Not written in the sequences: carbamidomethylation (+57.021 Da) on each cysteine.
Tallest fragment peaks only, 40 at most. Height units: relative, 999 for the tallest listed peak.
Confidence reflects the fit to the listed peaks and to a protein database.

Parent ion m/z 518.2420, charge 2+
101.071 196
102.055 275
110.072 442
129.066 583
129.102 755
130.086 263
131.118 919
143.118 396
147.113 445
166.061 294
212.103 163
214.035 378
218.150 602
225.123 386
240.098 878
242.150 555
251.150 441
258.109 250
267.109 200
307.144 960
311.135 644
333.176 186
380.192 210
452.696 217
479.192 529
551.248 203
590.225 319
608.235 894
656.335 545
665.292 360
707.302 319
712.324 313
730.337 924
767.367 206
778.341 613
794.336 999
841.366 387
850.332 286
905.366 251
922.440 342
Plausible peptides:
  LQENAM[Oxidation]DAK - secure
PTMs: oxidation on M6
Formula: C41H70N12O17S
Theoretical neutral mass: 1034.4703 Da
Error: -0.8 ppm
Bond coverage: 6 of 8
Measured neutral mass: 1034.469 Da
What each peak is: {"imm. Q": 101.07, "imm. E": 102.06, "y_1-H2O+": 129.10, "y_1-NH3+": 130.09, "y_1+": 147.11, "y_2+": 218.15, "b_2-NH3+": 225.12, "b_2+": 242.15, "y_3+": 333.18, "y_8-H2O++": 452.70, "y_5+": 551.25, "y_6+": 665.29, "y_7-CH4SO+": 730.34, "y_7+": 794.34, "y_8-NH3+": 905.37}

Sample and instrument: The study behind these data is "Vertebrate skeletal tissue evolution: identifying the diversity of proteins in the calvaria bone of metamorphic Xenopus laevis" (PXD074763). This sample is of Xenopus laevis origin. Recorded for this sample: material: calvaria bone (frontoparietal); time: stage NF60 (metamorphic tadpole). Enzymatic digestion was performed using trypsin. The spectra were recorded on Q Exactive HF-X. Peaks come from MaxQuant's processed lists, in which most multiply charged fragments are given as 1+.